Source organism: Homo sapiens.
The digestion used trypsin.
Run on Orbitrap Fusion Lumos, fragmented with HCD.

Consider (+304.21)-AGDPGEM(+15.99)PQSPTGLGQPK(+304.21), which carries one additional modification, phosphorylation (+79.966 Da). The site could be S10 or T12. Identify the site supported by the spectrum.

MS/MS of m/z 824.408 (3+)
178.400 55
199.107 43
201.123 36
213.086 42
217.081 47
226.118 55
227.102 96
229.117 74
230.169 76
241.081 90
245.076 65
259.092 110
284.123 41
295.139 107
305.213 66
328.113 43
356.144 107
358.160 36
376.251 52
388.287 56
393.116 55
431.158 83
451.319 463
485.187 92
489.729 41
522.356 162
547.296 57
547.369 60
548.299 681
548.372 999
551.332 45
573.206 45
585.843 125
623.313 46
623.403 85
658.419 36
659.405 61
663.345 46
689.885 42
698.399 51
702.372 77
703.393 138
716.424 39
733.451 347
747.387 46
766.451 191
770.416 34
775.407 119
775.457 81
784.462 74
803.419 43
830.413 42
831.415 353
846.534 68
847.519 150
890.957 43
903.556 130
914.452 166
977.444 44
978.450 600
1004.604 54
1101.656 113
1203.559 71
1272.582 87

The ions y8^2+ at 551.332, y7 at 1004.604 and y8 at 1101.656 fit S10 and not T12. Answer: S10 ((+304.21)-AGDPGEM(+15.99)PQS(+79.97)PTGLGQPK(+304.21)).

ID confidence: 99%
Matched peaks:
- y1, 451.319
- y2, 548.372
- y4, 733.451
- y5, 846.534
- y6, 903.556
- y7, 1004.604
- y8, 1101.656
- y8^2+, 551.332
- y11^2+, 747.387
- b1, 376.251
- b3, 548.299
- b5, 702.372
- b6, 831.415
- b7, 978.450
- b9, 1203.559
- y3-H2O, 658.419
- y3-NH3, 659.405
- y4-NH3, 716.424
- y9-H3PO4^2+, 585.843
- y11-H3PO4^2+, 698.399
- b7-CH4SO, 914.452
- b10-H3PO4, 1272.582
- a6, 803.419
- int. PT, 199.107
- int. DP, 213.086
- int. PQ, 226.118
- int. PGE, 284.123
- int. PQS(+79.97), 393.116
- int. PGEM(+15.99), 431.158
- whole tag, 305.213